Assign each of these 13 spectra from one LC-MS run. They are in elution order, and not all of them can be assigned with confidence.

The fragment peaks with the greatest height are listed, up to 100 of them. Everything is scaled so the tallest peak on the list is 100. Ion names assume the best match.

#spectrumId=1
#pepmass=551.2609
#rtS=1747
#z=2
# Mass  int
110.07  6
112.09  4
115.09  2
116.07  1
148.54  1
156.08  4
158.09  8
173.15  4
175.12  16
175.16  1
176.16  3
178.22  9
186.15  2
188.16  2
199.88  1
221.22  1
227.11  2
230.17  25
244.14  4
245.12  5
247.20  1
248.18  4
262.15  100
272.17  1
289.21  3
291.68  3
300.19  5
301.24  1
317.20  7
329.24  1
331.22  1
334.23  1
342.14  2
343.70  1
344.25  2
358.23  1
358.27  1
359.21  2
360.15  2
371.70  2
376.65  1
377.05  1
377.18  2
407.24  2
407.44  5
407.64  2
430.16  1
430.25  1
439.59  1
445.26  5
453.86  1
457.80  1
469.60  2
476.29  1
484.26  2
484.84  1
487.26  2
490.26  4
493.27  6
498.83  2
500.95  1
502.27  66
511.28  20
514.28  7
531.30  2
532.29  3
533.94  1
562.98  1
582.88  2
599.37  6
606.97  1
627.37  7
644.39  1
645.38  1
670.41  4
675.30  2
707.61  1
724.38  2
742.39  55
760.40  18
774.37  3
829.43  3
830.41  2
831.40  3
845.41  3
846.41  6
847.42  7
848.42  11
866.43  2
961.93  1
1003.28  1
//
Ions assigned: y1 175.12; y2 262.15; y3 377.18; y4 490.26; b1 317.20; b2 445.26; y1-17 158.09; y2-18 244.14; y2-17 245.12; y3-17 360.15; b3-98 514.28; b4-98 627.37; b5-98 742.39; b6-98 829.43; a1 289.21; precursor-98(2+) 502.27; imm R-17 112.09; intact tag 230.17
Sequences that fit:
1. (tmt)-SQS(ph)LDSR (confident)
Monoisotopic mass: 1100.5066 Da
Protein match: Cingulin (Cgn, P59242)
Position in protein: 206-212

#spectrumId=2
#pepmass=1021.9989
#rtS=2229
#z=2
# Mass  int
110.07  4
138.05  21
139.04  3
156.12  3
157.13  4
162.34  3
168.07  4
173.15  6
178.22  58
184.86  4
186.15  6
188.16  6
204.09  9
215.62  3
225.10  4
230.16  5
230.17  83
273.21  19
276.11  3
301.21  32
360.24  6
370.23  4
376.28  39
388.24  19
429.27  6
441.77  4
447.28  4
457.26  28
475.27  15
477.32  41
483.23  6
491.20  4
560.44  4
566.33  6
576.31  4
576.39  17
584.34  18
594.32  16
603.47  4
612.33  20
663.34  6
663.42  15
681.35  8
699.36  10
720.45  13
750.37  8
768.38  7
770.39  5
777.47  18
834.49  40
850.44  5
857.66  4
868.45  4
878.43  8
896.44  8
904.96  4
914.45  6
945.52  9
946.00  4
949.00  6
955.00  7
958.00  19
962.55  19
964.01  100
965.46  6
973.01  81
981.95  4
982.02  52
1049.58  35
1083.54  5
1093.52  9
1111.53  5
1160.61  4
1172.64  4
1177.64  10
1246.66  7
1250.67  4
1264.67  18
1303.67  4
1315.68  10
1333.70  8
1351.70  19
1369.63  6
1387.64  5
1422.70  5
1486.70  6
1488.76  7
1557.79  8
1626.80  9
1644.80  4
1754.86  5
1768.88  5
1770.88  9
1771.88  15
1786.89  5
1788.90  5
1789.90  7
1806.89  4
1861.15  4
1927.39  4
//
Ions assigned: y1 376.28; y2 477.32; y3 576.39; y4 663.42; y5 720.45; y6 777.47; y7 834.49; y8 962.55; y9 1049.58; y10 1177.64; b1 301.21; b2 388.24; b3 475.27; b4 612.33; b5 699.36; y8-17 945.52; y10-17 1160.61; y11-98 1246.66; y12-98 1333.70; y14-98 1557.79; y15-98 1644.80; b2-18 370.23; b3-18 457.26; b4-18 594.32; b5-18 681.35; b6-98 768.38; b7-98 896.44; b9-98 1111.53; b13-98 1369.63; a1 273.21; a2 360.24; a3 447.28; a4 584.34; precursor-98(2+) 973.01; int SH 225.10; imm H 110.07; intact tag 230.17
Sequences that fit:
1. (tmt)-ASSHSS(ph)QSQGGGSVTK(tmt) (leaning)
2. (tmt)-ASSHS(ph)SQSQGGGSVTK(tmt) (doubtful)
The doubt is over which residue is modified.
Protein match: Prelamin-A/C (Lmna, P48678)
Position in protein: 402-417

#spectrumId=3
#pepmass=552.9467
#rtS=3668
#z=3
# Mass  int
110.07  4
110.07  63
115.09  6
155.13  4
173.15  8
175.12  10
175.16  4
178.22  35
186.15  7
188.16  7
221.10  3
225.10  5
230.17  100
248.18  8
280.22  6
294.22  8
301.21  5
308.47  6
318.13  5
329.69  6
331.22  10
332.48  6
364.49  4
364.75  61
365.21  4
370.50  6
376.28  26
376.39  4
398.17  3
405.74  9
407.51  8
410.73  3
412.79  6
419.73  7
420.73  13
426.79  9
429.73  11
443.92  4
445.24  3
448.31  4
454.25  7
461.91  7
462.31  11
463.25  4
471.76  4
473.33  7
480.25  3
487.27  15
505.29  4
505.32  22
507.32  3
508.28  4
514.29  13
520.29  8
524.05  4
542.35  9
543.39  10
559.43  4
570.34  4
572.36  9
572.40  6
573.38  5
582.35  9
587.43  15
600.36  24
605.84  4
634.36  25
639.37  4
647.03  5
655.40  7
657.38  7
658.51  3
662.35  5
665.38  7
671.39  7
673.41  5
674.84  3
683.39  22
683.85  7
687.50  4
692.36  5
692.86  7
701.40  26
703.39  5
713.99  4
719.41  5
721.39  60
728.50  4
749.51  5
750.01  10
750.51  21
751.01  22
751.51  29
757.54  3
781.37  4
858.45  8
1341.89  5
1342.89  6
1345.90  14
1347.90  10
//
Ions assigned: y1 376.28; y2 505.32; y3 634.36; y4 721.39; y5 858.45; y5(2+) 429.73; y6(2+) 480.25; b1 331.22; y4-18 703.39; y5-18(2+) 420.73; b3-98 487.27; b4-98 600.36; b5-98 701.40; b5-18 781.37; b6-98(2+) 419.73; b7-98(2+) 463.25; precursor-98(3+) 520.29; imm H 110.07; intact tag 230.17
Sequences that fit:
1. (tmt)-TS(ph)SLTHSEEK(tmt) (tentative)
2. (tmt)-TSS(ph)LTHSEEK(tmt) (tentative)
The doubt is over which residue is modified.
Protein match: Ran-binding protein 3 (Ranbp3, Q9CT10)
Position in protein: 56-65

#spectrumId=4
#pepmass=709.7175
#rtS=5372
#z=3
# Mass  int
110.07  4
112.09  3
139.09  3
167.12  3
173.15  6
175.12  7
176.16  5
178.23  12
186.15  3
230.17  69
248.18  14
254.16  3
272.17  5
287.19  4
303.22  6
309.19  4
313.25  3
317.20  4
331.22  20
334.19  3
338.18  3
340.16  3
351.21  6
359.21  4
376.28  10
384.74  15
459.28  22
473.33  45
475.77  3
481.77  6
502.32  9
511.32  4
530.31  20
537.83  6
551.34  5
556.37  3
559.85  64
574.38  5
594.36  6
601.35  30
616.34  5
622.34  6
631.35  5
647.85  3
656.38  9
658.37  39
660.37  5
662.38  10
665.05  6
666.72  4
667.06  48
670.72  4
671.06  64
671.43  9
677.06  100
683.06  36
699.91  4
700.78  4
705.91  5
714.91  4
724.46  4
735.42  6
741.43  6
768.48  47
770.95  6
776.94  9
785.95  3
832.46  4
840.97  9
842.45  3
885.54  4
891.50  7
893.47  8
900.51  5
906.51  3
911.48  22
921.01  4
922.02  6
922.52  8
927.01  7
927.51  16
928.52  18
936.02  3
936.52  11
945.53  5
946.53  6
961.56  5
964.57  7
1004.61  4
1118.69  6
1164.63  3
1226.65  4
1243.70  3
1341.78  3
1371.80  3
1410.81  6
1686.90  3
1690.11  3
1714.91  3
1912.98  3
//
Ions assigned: y1 376.28; y2 473.33; y3 574.38; y4 671.43; y5 768.48; y5(2+) 384.74; y7(2+) 511.32; y8 1118.69; y8(2+) 559.85; b1 331.22; b2 459.28; b3 530.31; b4 601.35; b5 658.37; b7 842.45; y3-18 556.37; y7-17 1004.61; y8-17(2+) 551.34; y9-98(2+) 594.36; y11-98 1371.80; y12-98(2+) 714.91; y14-98(2+) 785.95; b8-98 911.48; b11-98(2+) 631.35; a1 303.22; a3 502.32; precursor-98(3+) 677.06; int PR 254.16; int PPR 351.21; imm R-17 112.09; intact tag 230.17
Sequences that fit:
1. (tmt)-TQAAGPSS(ph)PPRPPTPK(tmt) (confident)
Monoisotopic mass: 2126.1291 Da
Protein match: DNA repair protein XRCC1 (Xrcc1, Q60596)
Position in protein: 439-454

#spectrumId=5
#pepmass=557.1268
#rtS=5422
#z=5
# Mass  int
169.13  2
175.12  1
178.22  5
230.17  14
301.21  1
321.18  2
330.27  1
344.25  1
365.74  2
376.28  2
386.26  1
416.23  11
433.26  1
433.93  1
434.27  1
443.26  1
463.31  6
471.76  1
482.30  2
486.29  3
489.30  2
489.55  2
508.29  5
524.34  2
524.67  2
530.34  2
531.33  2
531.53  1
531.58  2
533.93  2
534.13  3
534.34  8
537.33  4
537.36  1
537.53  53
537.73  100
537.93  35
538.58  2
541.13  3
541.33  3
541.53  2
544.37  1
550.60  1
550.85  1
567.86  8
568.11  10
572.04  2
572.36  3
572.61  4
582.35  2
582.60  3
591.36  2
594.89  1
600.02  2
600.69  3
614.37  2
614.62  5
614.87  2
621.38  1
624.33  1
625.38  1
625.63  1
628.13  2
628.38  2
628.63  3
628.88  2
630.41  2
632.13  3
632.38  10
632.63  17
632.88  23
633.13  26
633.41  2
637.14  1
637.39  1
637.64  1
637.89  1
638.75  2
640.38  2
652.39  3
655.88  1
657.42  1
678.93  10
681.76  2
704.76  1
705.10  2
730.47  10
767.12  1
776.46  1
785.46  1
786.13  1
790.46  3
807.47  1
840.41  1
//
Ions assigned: y1 376.28; y2 463.31; y3 534.34; y4 633.41; y5 730.47; y5(2+) 365.74; y6(2+) 544.37; y7(2+) 594.89; y8(2+) 630.41; y9(2+) 678.93; y10(3+) 572.04; y12(3+) 638.75; y13(3+) 681.76; b1 301.21; b2 416.23; b4-98(2+) 321.18; precursor-98(5+) 537.53; intact tag 230.17; precursor-98(5+)+i 537.73; precursor-98(5+)+2i 537.93
Sequences that fit:
1. (tmt)-ADS(ph)RESLK(tmt)PATK(tmt)PVASK(tmt) (leaning)
2. (tmt)-ADSRES(ph)LK(tmt)PATK(tmt)PVASK(tmt) (doubtful)
The doubt is over which residue is modified.
Protein match: Microtubule-associated protein 1B (Map1b, P14873)
Position in protein: 539-555

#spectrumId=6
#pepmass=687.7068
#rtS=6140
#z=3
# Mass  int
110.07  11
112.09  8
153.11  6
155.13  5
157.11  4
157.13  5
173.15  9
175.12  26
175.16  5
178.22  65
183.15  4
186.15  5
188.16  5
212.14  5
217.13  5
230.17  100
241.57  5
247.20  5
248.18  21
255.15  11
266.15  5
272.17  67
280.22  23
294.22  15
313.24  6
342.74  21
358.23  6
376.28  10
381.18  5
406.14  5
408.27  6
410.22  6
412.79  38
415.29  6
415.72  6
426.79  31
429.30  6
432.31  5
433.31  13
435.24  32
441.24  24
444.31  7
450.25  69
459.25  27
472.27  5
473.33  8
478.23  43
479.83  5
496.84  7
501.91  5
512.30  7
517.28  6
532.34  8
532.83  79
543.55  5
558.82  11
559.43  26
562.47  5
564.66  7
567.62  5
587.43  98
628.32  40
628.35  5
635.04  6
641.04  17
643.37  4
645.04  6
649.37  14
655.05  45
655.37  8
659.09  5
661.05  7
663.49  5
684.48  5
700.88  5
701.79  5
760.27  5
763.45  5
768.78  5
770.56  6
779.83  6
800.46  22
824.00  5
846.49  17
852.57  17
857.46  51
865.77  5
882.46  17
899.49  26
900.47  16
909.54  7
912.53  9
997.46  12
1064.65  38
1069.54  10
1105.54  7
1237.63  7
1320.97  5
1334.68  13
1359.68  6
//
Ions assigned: y1 175.12; y2 272.17; y8 997.46; b1 587.43; b1(2+) 294.22; b2 684.48; b2(2+) 342.74; b4 852.57; b4(2+) 426.79; b6 1064.65; b6(2+) 532.83; y1-18 157.11; y2-17 255.15; y8-98 899.49; y8-98(2+) 450.25; b12-98(2+) 846.49; a1 559.43; precursor-98(3+) 655.05; int PPA 266.15; int PAPD 381.18; int PFAR 472.27; int PPAPD 478.23; imm R-17 112.09; intact tag 230.17
Sequences that fit:
1. (tmt)-K(tmt)PPAPDPFARSS(ph)PR (fairly confident)
Monoisotopic mass: 2060.0974 Da
Protein match: Rho-associated protein kinase 2 (Rock2, P70336)
Position in protein: 1351-1364

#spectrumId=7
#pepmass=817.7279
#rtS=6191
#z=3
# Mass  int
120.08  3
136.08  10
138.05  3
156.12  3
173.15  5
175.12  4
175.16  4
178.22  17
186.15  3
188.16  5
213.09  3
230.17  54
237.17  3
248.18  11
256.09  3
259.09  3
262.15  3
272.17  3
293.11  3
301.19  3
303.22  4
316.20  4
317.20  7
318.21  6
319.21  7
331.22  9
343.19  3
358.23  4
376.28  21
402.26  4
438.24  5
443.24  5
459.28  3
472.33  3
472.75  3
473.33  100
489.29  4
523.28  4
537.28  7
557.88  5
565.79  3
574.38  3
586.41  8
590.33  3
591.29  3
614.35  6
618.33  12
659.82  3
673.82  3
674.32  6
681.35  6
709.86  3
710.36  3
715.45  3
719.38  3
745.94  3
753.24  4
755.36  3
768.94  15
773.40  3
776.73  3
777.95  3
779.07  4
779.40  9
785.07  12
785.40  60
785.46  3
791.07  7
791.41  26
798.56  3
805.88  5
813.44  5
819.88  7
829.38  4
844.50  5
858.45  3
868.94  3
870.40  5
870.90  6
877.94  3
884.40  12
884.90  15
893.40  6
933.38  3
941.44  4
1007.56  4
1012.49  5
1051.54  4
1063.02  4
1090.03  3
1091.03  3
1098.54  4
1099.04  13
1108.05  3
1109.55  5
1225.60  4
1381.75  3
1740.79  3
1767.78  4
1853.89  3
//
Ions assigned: y1 376.28; y2 473.33; y2(2+) 237.17; y3 586.41; y4 715.45; y4(2+) 358.23; y5 844.50; y6 1007.56; b1 331.22; b2 402.26; b3 489.29; b4 618.33; b5 719.38; b6(2+) 438.24; b14(2+) 933.38; b6-17 858.45; b7-98(2+) 472.75; b8-98(2+) 537.28; b9-98(2+) 565.79; b11-98(2+) 673.82; b12-98(2+) 755.36; b13-98(2+) 819.88; b14-98 1767.78; b14-98(2+) 884.40; a1 303.22; a4 590.33; precursor-98(3+) 785.07; imm Y 136.08; intact tag 230.17; b14-98(2+)+i 884.90
Sequences that fit:
1. (tmt)-TASETRS(ph)EGSEYEEIPK(tmt) (confident)
Monoisotopic mass: 2450.1620 Da
Protein match: Protein PRRC2A (Prrc2a, Q7TSC1)
Position in protein: 1081-1097

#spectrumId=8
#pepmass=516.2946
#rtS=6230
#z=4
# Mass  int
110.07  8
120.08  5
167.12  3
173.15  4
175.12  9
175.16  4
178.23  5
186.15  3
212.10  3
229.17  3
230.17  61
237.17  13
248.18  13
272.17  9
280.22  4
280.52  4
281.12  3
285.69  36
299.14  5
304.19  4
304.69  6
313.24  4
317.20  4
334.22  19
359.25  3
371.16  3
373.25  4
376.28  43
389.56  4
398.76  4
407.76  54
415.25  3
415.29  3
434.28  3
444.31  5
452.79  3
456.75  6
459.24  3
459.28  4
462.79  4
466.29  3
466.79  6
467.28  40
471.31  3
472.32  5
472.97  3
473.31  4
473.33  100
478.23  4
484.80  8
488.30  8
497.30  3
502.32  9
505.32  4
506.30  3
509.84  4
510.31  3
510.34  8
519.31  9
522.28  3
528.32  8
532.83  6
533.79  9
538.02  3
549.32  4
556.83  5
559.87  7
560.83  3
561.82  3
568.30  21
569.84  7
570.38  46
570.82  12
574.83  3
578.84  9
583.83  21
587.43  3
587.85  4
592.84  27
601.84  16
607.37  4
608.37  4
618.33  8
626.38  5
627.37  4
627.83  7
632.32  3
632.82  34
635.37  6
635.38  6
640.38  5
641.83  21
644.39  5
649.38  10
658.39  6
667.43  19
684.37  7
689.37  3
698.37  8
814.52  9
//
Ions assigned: y1 376.28; y2 473.33; y2(2+) 237.17; y3 570.38; y3(2+) 285.69; y4 667.43; y4(2+) 334.22; b1 587.43; b3(2+) 373.25; b4(2+) 456.75; b6(2+) 533.79; b8(2+) 641.83; b9(2+) 698.37; b4-98 814.52; b4-98(2+) 407.76; b6-98(2+) 484.80; b7-98(2+) 528.32; b7-18(2+) 568.30; b8-98(2+) 592.84; b8-18(2+) 632.82; b9-98(2+) 649.38; b9-18(2+) 689.37; int PGSE 371.16; intact tag 230.17
Sequences that fit:
1. (tmt)-K(tmt)GTS(ph)PGSELPPPK(tmt) (fairly confident)
Monoisotopic mass: 2061.1480 Da
Protein match: Protein PRRC2A (Prrc2a, Q7TSC1)
Position in protein: 375-387

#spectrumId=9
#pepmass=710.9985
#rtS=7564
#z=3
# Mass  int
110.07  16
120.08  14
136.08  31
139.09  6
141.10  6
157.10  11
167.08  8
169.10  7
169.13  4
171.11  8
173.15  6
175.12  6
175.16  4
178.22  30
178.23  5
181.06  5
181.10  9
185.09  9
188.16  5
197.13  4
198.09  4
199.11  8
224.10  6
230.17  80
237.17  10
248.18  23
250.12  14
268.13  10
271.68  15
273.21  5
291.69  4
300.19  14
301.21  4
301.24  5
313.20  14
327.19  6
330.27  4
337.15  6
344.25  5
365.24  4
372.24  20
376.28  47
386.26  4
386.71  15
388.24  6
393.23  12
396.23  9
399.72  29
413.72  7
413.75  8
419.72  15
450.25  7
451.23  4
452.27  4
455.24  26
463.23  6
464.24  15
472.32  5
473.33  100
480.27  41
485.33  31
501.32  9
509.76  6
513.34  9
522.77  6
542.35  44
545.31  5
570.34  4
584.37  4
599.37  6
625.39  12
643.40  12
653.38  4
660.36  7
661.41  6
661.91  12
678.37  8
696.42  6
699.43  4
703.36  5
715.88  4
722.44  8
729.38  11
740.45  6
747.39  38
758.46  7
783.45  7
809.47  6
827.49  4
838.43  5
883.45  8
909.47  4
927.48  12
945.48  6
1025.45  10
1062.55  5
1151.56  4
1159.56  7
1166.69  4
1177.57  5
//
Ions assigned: y1 376.28; y2 473.33; y2(2+) 237.17; y5 838.43; y5(2+) 419.72; y6(2+) 463.23; b1 393.23; b2 480.27; b4 678.37; y3-98 542.35; y3-98(2+) 271.68; y4-98 643.40; y5-98 740.45; y6-98 827.49; b4-18 660.36; b5-98 747.39; b7-98 945.48; b7-18 1025.45; a1 365.24; a2 452.27; imm Y 136.08; intact tag 230.17
Sequences that fit:
1. (tmt)-YSPTS(ph)PTYSPTS(ph)PK(tmt) (fairly confident)
Monoisotopic mass: 2129.9729 Da
Protein match: DNA-directed RNA polymerase II subunit RPB1 (Polr2a, P08775)

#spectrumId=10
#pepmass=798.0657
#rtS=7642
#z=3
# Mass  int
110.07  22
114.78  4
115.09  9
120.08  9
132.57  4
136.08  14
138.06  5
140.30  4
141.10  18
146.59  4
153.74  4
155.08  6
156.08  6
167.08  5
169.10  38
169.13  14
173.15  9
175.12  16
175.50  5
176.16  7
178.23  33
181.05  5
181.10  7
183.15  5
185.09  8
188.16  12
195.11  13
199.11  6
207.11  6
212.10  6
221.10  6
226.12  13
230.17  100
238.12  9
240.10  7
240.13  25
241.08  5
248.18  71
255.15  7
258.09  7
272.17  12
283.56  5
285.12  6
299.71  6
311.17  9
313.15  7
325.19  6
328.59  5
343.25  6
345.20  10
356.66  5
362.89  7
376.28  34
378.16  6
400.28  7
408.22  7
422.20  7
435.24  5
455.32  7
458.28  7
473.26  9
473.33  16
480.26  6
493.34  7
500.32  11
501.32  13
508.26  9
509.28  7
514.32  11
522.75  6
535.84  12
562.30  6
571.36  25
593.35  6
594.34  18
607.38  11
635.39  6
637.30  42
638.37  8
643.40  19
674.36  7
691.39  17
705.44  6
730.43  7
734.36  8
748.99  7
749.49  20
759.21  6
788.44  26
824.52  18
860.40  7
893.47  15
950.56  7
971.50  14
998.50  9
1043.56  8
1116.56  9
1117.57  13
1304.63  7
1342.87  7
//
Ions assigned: y1 175.12; y5 594.34; y6 691.39; y7 788.44; y10 1116.56; b1 345.20; b2 508.26; b3 637.30; b4 734.36; y6-17 674.36; imm Y 136.08; intact tag 230.17
Sequences that fit:
1. (tmt)-DYEPPSLSSAPC(cam)APPPPPQR (fairly confident)
Monoisotopic mass: 2391.1732 Da
Protein match: Afadin (Afdn, Q9QZQ1)
Position in protein: 1689-1708

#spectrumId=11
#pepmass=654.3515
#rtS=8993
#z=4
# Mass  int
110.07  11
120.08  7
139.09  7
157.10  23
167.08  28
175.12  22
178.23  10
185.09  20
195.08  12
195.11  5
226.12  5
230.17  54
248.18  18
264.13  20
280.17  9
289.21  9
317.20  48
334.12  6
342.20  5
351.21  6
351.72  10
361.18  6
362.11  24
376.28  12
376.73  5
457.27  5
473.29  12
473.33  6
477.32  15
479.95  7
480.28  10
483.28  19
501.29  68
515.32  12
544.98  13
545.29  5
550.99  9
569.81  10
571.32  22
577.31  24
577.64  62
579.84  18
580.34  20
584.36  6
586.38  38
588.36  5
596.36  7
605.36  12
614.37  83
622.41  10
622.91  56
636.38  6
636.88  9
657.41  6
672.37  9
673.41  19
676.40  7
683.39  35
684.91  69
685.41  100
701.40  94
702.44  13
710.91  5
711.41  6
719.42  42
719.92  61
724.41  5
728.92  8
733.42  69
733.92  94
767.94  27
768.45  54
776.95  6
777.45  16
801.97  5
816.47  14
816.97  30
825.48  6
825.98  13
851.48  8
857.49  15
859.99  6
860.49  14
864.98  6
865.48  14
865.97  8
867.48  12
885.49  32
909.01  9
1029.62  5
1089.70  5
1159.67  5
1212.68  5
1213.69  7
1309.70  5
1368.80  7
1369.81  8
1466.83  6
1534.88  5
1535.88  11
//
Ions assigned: y1 175.12; y3 361.18; y5 571.32; y6 672.37; y7 1029.62; y7(2+) 515.32; y8(2+) 579.84; y9(2+) 636.38; y10 1368.80; y10(2+) 684.91; y13(3+) 577.31; b1 317.20; b3 501.29; b4 614.37; b5 701.40; b7 885.49; y10-17(2+) 676.40; y11-98(2+) 719.42; y12-98 1534.88; y12-98(2+) 767.94; y13-98(2+) 816.47; y14-98(2+) 859.99; b3-18 483.28; b4-18 596.36; b5-18 683.39; b7-18 867.48; a1 289.21; a3 473.29; a4 586.38; a5 673.41; a7 857.49; int PPS(ph) 362.11; int EK(tmt)T 588.36; int EK(tmt)TP 685.41; intact tag 230.17; y8(2+)+i 580.34; y9(2+)+i 636.88; y11-98(2+)+i 719.92; y10+i 1369.81
Sequences that fit:
1. (tmt)-SPSLSPSPPS(ph)PIEK(tmt)TPLGER (confident)
Monoisotopic mass: 2613.3821 Da
Protein match: Microtubule-associated protein 1B (Map1b, P14873)
Position in protein: 1251-1270

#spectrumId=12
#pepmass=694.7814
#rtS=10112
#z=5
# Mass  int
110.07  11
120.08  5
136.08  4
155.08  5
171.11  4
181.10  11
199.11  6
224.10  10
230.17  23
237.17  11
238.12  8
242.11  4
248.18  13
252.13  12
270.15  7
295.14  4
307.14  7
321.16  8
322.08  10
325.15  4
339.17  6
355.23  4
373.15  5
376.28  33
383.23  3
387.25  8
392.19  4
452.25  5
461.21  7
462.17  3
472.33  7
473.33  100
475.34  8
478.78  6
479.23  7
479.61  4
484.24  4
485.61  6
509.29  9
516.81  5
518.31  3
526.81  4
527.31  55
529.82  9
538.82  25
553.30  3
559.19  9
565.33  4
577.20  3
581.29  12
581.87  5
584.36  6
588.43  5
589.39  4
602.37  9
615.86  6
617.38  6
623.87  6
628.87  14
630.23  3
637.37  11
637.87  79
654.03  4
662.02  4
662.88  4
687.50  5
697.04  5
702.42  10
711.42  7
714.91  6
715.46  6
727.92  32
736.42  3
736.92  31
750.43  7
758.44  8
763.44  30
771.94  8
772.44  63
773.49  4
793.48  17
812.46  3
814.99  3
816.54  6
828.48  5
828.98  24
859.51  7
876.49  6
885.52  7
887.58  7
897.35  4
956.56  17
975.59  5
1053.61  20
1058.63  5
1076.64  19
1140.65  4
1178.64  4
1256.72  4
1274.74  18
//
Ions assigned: y1 376.28; y2 473.33; y2(2+) 237.17; y3 602.37; y4 715.46; y6 859.51; y7 956.56; y7(2+) 478.78; y8 1053.61; y8(2+) 527.31; y9 1140.65; b3 773.49; b3(2+) 387.25; b5 975.59; b6 1076.64; b6(2+) 538.82; b8 1274.74; b8(2+) 637.87; b10(2+) 736.92; b11(2+) 772.44; b12(2+) 828.98; b13(2+) 885.52; y3-18 584.36; y8-18(2+) 518.31; b6-18 1058.63; b6-18(2+) 529.82; b8-18 1256.72; b8-18(2+) 628.87; b10-18(2+) 727.92; b11-18(2+) 763.44; int PG 155.08; int TP-28 171.11; int TP-18 181.10; int TP 199.11; int PGS-18 224.10; int PGS 242.11; int PPG 252.13; int PTA 270.15; int PGS(ph) 322.08; int SPPG 339.17; int PTAI 383.23; int PPGSL 452.25; int PGSLE 484.24; int PGS(ph)PAS 577.20; int PPGSLE 581.29; intact tag 230.17
Sequences that fit:
1. (tmt)-K(tmt)ADTTTPTPTAILAPGS(ph)PASPPGSLEPK(tmt) (fairly confident)
Monoisotopic mass: 3468.8726 Da
Protein match: Bromodomain-containing protein 2 (Brd2, Q7JJ13)
Position in protein: 281-308

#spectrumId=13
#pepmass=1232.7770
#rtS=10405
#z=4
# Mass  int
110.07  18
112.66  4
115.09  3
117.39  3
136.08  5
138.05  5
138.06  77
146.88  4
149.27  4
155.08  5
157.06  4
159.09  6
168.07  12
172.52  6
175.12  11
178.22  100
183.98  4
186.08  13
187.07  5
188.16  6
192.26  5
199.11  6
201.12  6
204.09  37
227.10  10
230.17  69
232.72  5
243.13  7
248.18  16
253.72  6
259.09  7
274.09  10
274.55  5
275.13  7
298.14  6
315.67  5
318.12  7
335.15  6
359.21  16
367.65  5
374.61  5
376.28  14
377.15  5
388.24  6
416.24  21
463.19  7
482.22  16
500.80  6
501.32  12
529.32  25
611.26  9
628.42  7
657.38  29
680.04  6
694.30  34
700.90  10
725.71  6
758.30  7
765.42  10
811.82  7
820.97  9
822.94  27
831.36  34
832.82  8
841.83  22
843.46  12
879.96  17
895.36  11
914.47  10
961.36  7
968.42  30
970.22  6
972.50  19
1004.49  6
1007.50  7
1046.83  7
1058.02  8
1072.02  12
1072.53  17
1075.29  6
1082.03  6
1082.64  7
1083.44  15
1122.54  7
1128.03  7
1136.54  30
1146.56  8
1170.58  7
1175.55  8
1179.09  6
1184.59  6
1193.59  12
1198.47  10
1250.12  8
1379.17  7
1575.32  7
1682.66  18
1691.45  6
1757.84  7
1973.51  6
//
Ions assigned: y1 175.12; y2 335.15; y3 482.22; y4 611.26; y5 758.30; y6 895.36; b1 359.21; b2 416.24; b3 529.32; b4 657.38; b5 843.46; b6 972.50; b8(2+) 700.90; b9(2+) 765.42; b10(2+) 822.94; b11(2+) 879.96; y2-17 318.12; y5-64 694.30; y6-64 831.36; y7-64 968.42; y8-64 1083.44; y9-64 1198.47; y13-64 1682.66; b12-98(2+) 914.47; b14-98(2+) 1007.50; b15-98(2+) 1072.02; b16-98(2+) 1136.54; a2 388.24; a3 501.32; imm H 110.07; imm W 159.09; intact tag 230.17; b15-98(2+)+i 1072.53
Sequences that fit:
1. (tmt)-EGIQWEAK(tmt)EDNS(ph)EGEEILEEVGGDPEEEDDHHM(ox)EFC(cam)R (confident)
Monoisotopic mass: 4927.0792 Da
Protein match: Chromodomain-helicase-DNA-binding protein 4 (Chd4, Q6PDQ2)
Position in protein: 410-446

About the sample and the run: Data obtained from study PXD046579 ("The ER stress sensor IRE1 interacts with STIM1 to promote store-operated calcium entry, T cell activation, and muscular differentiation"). The sample analysed here came from Mus musculus. Phosphoproteomic comparison of IRE1 knockout mouse embryonic fibroblasts with knockout cells re-expressing HA-tagged IRE1, grown in 25 mM glucose medium. Biological replicates of both genotypes were TMT-labelled, pooled and analysed in a single multiplexed run after phosphopeptide enrichment. Sample conditions: strain: mouse embryonic fibroblasts; material: cells; medium: 25 mM glucose medium; extract: Fe-NTA phosphopeptide enrichment; mixed genotypes: IRE1 knockout and IRE1 knockout with IRE1-HA re-expression. Digestion of the proteins employed trypsin. The measurements used Orbitrap Fusion Lumos as the mass spectrometer and HCD for fragmentation.